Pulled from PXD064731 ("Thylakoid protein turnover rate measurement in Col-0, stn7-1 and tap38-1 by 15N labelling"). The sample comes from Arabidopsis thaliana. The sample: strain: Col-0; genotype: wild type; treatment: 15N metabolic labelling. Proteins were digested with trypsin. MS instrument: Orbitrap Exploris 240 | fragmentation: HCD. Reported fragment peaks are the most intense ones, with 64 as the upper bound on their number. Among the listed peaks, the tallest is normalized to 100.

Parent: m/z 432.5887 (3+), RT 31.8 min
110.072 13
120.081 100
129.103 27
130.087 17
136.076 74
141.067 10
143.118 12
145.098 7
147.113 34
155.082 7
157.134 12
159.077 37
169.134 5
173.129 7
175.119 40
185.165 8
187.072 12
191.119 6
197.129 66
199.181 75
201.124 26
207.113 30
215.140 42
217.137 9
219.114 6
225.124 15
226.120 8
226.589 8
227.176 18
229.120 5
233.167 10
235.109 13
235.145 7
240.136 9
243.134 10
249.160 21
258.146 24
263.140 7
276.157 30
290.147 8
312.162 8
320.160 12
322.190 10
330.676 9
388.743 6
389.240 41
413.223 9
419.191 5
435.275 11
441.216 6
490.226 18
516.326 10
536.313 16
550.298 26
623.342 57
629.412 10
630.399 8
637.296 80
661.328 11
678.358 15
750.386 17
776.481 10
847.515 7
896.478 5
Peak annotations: y1+ +R at 175.119; y4+ +VNK at 516.326; y5+ +I at 629.412; y6+ +F at 776.481; y6++ at 388.743; y7+ +A at 847.515; a2+ at 249.160; int TAF at 320.160; immonium F at 120.081; immonium Y at 136.076
Best candidate: YLATAFIVNKR (98%)
Mods: none; Precursor mass error: +3.5 ppm; Intensity explained: 23%; Bond coverage: 5 of 10; Organism: Arabidopsis thaliana; Residues the ladder does not order: Y1-T4, V8-K10